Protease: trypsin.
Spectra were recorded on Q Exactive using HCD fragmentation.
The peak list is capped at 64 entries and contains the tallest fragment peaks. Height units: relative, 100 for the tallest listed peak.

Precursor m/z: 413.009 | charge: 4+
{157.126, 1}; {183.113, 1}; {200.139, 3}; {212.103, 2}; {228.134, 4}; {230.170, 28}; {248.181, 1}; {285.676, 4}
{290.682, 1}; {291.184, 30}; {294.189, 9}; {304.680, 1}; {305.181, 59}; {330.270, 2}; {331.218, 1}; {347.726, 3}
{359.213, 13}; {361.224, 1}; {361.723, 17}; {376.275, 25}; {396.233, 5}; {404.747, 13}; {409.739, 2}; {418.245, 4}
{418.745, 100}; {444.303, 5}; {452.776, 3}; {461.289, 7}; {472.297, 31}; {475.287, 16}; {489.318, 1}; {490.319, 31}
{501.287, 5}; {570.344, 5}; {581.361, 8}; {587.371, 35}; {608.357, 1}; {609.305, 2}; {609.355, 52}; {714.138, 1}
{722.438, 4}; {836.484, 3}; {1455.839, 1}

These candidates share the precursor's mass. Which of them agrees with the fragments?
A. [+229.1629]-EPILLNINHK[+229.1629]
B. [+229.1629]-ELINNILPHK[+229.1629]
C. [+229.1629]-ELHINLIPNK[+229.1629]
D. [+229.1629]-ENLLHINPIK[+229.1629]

C, that is, [+229.1629]-ELHINLIPNK[+229.1629]. Per candidate, the matched b and y ions number 2 for A, 3 for B, 13 for C and 5 for D.

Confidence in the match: 99%
Identified fragments: 418.745 -> b5^2 | 305.181 -> b3^2 | 609.355 -> b3 | 587.371 -> y3 | 490.319 -> y2 | 472.297 -> b2 | 230.170 -> tag ion | 376.275 -> y1 | 361.723 -> b4^2 | 475.287 -> b6^2 | 359.213 -> b1 | 294.189 -> y3^2 | 581.361 -> a3 | 570.344 -> y3-NH3 | 444.303 -> a2 | 228.134 -> int IN | 285.676 -> y3-NH3^2 | 722.438 -> b4 | 836.484 -> b5 | 200.139 -> int IN-CO | 212.103 -> int PN | 409.739 -> b5-H2O^2 | 331.218 -> a1